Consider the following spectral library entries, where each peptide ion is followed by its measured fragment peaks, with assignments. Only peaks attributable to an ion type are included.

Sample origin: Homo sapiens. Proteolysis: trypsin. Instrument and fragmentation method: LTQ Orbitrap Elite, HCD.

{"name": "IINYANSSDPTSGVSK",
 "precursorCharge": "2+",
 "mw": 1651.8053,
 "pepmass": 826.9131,
 "peaks": {"129.103": [91, "y1-H2O"],"136.076": [235, "imm Y"],"147.114": [49, "y1"],"199.108": [36, "PT internal"],"199.181": [595, "a2"],"216.136": [47, "y2-H2O"],"227.176": [454, "b2"],"228.135": [158, "IN internal"],"234.145": [197, "y2"],"250.119": [365, "NY-CO internal"],"278.114": [247, "NY internal"],"341.219": [428, "b3"],"349.152": [227, "NYA internal"],"390.235": [180, "y4"],"391.199": [82, "INY internal"],"442.231": [133, "PTSGV internal"],"462.237": [43, "INYA internal"],"476.286": [39, "a4"],"477.269": [144, "y5"],"504.287": [32, "b4"],"529.265": [31, "PTSGVS internal"],"657.360": [34, "y7-H2O"],"675.369": [1000, "y7"],"790.394": [115, "y8"],"877.426": [130, "y9"],"1061.481": [87, "y11-NH3"],"1078.509": [260, "y11"],"1132.510": [35, "y12-NH3"],"1149.536": [222, "y12"],"1312.603": [104, "y13"],"1426.646": [100, "y14"]}}
P(correct): 99%

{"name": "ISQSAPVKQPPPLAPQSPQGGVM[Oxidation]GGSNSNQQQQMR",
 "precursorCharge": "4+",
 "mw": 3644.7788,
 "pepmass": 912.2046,
 "peaks": {"175.120": [791, "y1"],"216.099": [393, "SQ internal"],"226.119": [1000, "QP internal"],"295.140": [218, "PQS-H2O internal"],"306.161": [616, "y2"],"313.151": [845, "PQS internal"],"325.224": [368, "PVK internal"],"374.168": [210, "SQSA internal"],"379.235": [294, "PPLA internal"],"405.251": [265, "PPPL internal"],"434.219": [706, "y3"],"453.284": [267, "PVKQ internal"],"469.241": [208, "b5-H2O"],"476.288": [547, "PPPLA internal"],"487.253": [275, "b5"],"538.265": [215, "PQSPQ internal"],"562.279": [805, "y4"],"673.306": [187, "y5-NH3"],"690.336": [719, "y5"],"818.395": [443, "y6"],"921.521": [278, "b9-H2O"],"932.436": [488, "y7"],"939.528": [903, "b9"],"960.426": [229, "y18++"],"1019.468": [493, "y8"],"1116.495": [333, "y21++"],"1133.508": [343, "y9"],"1220.533": [224, "y10"],"1277.574": [253, "y11"],"1317.549": [231, "y12-NH3"],"1334.592": [716, "y12"],"1414.815": [525, "b14"],"1481.627": [189, "y13"]}}
P(correct): 99%